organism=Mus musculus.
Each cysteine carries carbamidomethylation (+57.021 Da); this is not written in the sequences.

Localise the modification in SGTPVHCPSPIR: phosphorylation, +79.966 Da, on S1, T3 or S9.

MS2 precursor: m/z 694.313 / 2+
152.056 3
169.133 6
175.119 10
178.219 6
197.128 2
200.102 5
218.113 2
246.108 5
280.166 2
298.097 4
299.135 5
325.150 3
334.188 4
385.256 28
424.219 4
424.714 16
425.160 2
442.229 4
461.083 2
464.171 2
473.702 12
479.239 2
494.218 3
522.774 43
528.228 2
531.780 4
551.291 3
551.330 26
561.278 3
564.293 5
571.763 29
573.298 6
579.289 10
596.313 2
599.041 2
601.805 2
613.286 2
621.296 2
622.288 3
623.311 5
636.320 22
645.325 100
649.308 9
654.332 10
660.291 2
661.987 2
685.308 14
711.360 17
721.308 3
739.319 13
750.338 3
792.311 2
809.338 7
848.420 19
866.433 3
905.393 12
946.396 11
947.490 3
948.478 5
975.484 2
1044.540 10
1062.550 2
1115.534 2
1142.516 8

SGTPVHCPS[+79.9663]PIR, modified at S9. Ion(s) y7++ at 473.702, y9++ at 571.763 and b7 at 739.319: match for S9, no match for T3. A modification at S9 accounts for y7++ at 473.702, y9++ at 571.763 and b7 at 739.319, whereas one at S1 does not.

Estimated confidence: firm, 99%
Peak labels: 169.133 PV-CO internal | 175.119 y1 | 197.128 PV internal | 218.113 a3 | 246.108 b3 | 298.097 HC internal | 325.150 b4-H2O | 334.188 PVH internal | 385.256 y3 | 424.219 b5-H2O | 424.714 y7-H3PO4++ | 442.229 b5 | 473.702 y7++ | 494.218 PVHC internal | 522.774 y9-H3PO4++ | 551.291 a6 | 551.330 y5-H3PO4 | 561.278 b6-H2O | 571.763 y9++ | 573.298 y10-H3PO4++ | 579.289 b6 | 601.805 y11-H3PO4++ | 613.286 y10-H2O++ | 622.288 y10++ | 645.325 precursor-H3PO4++ | 649.308 y5 | 685.308 precursor-H2O++ | 711.360 y6-H3PO4 | 721.308 b7-H2O | 739.319 b7 | 792.311 y6-NH3 | 809.338 y6 | 848.420 y7-H3PO4 | 905.393 b9-H3PO4 | 946.396 y7 | 947.490 y8-H3PO4 | 1044.540 y9-H3PO4 | 1115.534 b11-H3PO4 | 1142.516 y9